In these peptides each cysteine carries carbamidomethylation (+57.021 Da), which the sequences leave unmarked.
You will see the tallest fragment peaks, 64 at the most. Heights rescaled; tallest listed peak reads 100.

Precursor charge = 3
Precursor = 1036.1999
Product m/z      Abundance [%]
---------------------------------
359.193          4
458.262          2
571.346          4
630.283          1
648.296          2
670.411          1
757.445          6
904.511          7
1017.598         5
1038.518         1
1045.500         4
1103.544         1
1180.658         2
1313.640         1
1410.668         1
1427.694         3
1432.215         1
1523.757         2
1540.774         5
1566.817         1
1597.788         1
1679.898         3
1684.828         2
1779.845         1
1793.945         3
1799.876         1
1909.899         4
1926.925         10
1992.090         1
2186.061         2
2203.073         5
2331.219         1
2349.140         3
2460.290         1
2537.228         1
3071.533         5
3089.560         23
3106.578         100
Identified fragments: 359.193 (y3), 458.262 (y4), 571.346 (y5), 630.283 (b6-H2O), 648.296 (b6), 670.411 (y6), 757.445 (y7), 904.511 (y8), 1017.598 (y9), 1045.500 (b19++), 1180.658 (y10), 1313.640 (b12), 1410.668 (b13-NH3), 1427.694 (b13), 1432.215 (b26++), 1523.757 (b14-NH3), 1540.774 (b14), 1566.817 (y14), 1597.788 (b15), 1679.898 (y15), 1684.828 (b16), 1793.945 (y16), 1909.899 (b18-NH3), 1926.925 (b18), 1992.090 (y18), 2186.061 (b20-NH3), 2203.073 (b20), 2331.219 (y21), 3106.578 (prec)
Top candidate: FDGNTLQTTHVVNLGSNQYLFSVIVDPK (secure)
Formula: C140H216N36O44 | Theoretical neutral mass: 3105.5771 Da | Mass error: +0.2 ppm | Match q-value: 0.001 | Neutral mass: 3105.578 Da

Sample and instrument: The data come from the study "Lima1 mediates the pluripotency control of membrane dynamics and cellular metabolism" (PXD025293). organism=Mus musculus. Proteins were subjected to digestion with trypsin. For these measurements the instrument was timsTOF Pro. Fragment m/z values are singly charged equivalents where a charge could be assigned, and as recorded otherwise.